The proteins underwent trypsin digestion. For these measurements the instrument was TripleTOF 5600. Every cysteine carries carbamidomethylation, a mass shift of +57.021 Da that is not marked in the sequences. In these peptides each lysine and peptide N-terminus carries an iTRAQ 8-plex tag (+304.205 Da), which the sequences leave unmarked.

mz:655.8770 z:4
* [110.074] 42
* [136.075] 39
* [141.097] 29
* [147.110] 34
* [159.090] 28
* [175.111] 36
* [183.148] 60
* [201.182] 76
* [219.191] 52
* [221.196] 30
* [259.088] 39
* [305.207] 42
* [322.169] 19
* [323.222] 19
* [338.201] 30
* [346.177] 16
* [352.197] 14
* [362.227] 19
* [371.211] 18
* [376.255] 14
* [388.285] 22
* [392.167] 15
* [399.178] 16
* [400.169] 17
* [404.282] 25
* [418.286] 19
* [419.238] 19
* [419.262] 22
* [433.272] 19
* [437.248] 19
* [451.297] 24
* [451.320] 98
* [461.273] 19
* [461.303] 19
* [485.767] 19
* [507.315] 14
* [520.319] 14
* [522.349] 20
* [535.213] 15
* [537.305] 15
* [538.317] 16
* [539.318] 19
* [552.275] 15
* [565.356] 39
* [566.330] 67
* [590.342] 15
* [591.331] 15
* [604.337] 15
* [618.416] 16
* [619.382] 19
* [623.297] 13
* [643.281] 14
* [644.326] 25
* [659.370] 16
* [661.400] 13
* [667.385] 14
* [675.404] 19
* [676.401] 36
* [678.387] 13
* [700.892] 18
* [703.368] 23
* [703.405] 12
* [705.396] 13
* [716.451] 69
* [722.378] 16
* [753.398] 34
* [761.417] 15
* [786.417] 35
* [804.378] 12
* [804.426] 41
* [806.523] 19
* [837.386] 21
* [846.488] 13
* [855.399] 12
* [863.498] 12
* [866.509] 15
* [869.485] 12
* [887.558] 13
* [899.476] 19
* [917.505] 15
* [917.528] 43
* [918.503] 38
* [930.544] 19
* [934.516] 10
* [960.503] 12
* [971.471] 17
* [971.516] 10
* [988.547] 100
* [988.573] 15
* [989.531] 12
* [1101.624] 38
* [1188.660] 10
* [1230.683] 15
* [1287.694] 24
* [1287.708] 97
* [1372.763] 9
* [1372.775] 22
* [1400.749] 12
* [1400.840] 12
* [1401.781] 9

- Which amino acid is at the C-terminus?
  K = lysine.

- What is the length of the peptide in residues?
  The peptide is 18 residues long.

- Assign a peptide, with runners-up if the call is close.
  NFHTLALEGIPIFGLQNK
Posterior probability: 99%

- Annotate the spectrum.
  988.547 [b6+]; 451.320 [y1+]; 566.330 [b2+]; 804.426 [b4+]; 565.356 [y2+]; 1101.624 [b7+]; 676.401 [y3-NH3+]; 786.417 [b4-H2O+]; 1287.694 [b9+]; 419.262 [b1+]; 485.767 [b6-H2O++]; 675.404 [y3-H2O+]; 700.892 [b10++]; 917.505 [b5+]; 1230.683 [b8+]; 352.197 [b3++]; 846.488 [y5-NH3+]; 971.516 [b6-NH3+]

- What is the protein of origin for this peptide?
  non-specific serine/threonine protein kinase (Ahy_A01g001415, A0A445ENG4), residues 1546 to 1563 (not unique: other genes encoding it, 1).

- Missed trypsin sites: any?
  No missed sites.

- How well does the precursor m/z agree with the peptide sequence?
  m/z (calc) = 655.8822; error = -8.0 ppm.